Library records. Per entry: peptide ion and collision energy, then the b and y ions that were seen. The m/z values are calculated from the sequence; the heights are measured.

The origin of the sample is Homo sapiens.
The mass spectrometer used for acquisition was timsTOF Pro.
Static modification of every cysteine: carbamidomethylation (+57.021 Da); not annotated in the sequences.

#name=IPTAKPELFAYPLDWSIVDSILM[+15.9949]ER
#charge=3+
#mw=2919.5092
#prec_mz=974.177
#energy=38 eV
(534.8080,1000) [b10(2+)]; (845.4294,846) [y14(2+)]; (972.0193,839) [b17(2+)]; (915.4772,821) [b16(2+)];
(304.1616,629) [y2]; (1309.1847,574) [b23(2+)]; (451.1969,562) [y3]; (1092.5559,506) [y18(2+)];
(871.9612,494) [b15(2+)]; (1021.5535,481) [b18(2+)]; (850.5033,451) [b8]; (564.2810,444) [y4];
(616.3397,414) [b11(2+)]; (511.3239,401) [b5]; (737.4192,389) [b7]; (1068.6088,389) [b10];
(1091.5765,389) [y9]; (764.3971,383) [y6]; (978.4924,376) [y8]; (677.3651,370) [y5];
(1178.6085,364) [y10]; (1231.6721,340) [b11]; (778.9216,259) [b14(2+)]; (879.4241,259) [y7];
(608.3766,161) [b6]

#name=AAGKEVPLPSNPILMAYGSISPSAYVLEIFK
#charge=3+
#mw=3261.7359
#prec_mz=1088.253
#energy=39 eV
(536.3079,1000) [y4]; (649.3920,792) [y5]; (795.4396,667) [b16(2+)]; (1005.5400,550) [b20(2+)];
(948.9980,392) [b19(2+)]; (950.5306,267) [b10]; (876.9713,258) [b17(2+)]; (1253.6776,150) [y11];
(407.2653,75) [y3]; (556.3090,75) [b6]

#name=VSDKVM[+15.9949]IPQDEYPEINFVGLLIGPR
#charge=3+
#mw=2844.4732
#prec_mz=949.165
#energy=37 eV
(629.8029,1000) [b11(2+)]; (676.3334,619) [b6]; (555.3613,587) [y5]; (759.8609,557) [b13(2+)];
(824.3821,521) [b14(2+)]; (1014.5289,521) [b9]; (329.1932,500) [y3]; (725.4669,485) [y7];
(302.1347,474) [b3]; (711.3345,464) [b12(2+)]; (712.9166,438) [y13(2+)]; (789.4175,438) [b7];
(937.9457,433) [b16(2+)]; (794.4483,402) [y14(2+)]; (668.4454,381) [y6]; (1085.6466,351) [y10];
(442.2773,345) [y4]; (1198.7307,345) [y11]; (1421.6617,294) [b12]; (1061.0140,289) [b18(2+)];
(880.9242,283) [b15(2+)]; (430.2296,258) [b4]; (1424.8260,227) [y13]; (529.2980,201) [b5];
(1029.0387,191) [y18(2+)]; (1258.5984,186) [b11]; (971.6036,46) [y9]

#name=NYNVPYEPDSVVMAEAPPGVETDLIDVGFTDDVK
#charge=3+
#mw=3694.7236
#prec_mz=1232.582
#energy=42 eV
(958.9780,1000) [y18(2+)]; (880.3835,537) [b7]; (880.4411,473) [y8]; (1059.0178,452) [y20(2+)];
(1408.6809,441) [y27(2+)]; (1160.0566,431) [y22(2+)]; (783.8803,426) [y14(2+)]; (751.3409,362) [b6];
(1108.5521,330) [y10]; (724.3512,324) [y6]; (491.2249,319) [b4]; (994.4966,303) [y19(2+)];
(995.4680,271) [y9]; (781.3727,255) [y7]

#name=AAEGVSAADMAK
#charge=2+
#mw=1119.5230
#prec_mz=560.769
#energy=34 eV
(849.4135,1000) [y9]; (978.4561,893) [y10]; (693.3236,817) [y7]; (464.2173,807) [y4];
(792.3920,559) [y8]; (535.2545,538) [y5]; (606.2916,419) [y6]

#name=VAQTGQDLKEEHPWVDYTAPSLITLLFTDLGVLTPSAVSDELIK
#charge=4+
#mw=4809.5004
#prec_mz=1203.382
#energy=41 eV
(953.0144,1000) [y18(2+)]; (373.2809,897) [y3]; (1290.1425,773) [b23(2+)]; (1058.5729,629) [y10];
(1085.0160,619) [b19(2+)]; (1159.6205,587) [y11]; (700.3260,536) [b7]; (704.3825,516) [y6];
(1272.7046,412) [y12]; (1336.6492,289) [b12]; (1546.8363,206) [y29(2+)]

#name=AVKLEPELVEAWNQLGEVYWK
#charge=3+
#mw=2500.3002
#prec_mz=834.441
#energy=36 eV
(980.9938,1000) [y16(2+)]; (554.8160,975) [b10(2+)]; (781.3879,827) [y6]; (1136.5735,827) [y9];
(811.4041,785) [y13(2+)]; (590.3346,711) [b11(2+)]; (724.3665,694) [y5]; (683.3743,645) [b12(2+)];
(412.2918,628) [b4]; (1022.5306,628) [y8]; (804.4250,620) [b14(2+)]; (880.5139,604) [b8];
(1179.6620,595) [b11]; (767.4298,529) [b7]; (1178.1046,529) [b20(2+)]; (1108.6249,512) [b10];
(333.1921,488) [y2]; (894.4720,488) [y7]; (979.5823,488) [b9]; (595.3239,438) [y4];
(697.3486,347) [y11(2+)]; (1322.6528,256) [y10]; (860.9670,165) [b15(2+)]

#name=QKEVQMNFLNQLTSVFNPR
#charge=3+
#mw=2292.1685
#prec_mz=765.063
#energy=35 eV
(820.4312,1000) [y7]; (467.2613,845) [y8(2+)]; (485.2718,830) [b4]; (680.8375,806) [b11(2+)];
(831.4194,744) [b14(2+)]; (272.1717,713) [y2]; (533.2831,667) [y4]; (787.9034,659) [b13(2+)];
(386.2146,604) [y3]; (933.5153,558) [y8]; (719.3835,542) [y6]; (632.3515,527) [y5];
(429.7105,488) [b7(2+)]; (1005.4822,465) [b8]; (1061.5739,457) [y9]; (1175.6167,419) [y10];
(1118.5663,380) [b9]; (386.2034,357) [b3]; (613.3304,318) [b5]; (744.3709,85) [b6];
(858.4138,85) [b7]; (503.2448,70) [b8(2+)]

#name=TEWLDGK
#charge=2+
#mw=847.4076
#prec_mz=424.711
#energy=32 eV
(618.3246,1000) [y5]; (747.3672,667) [y6]; (319.1612,529) [y3]; (204.1343,513) [y2];
(432.2453,386) [y4]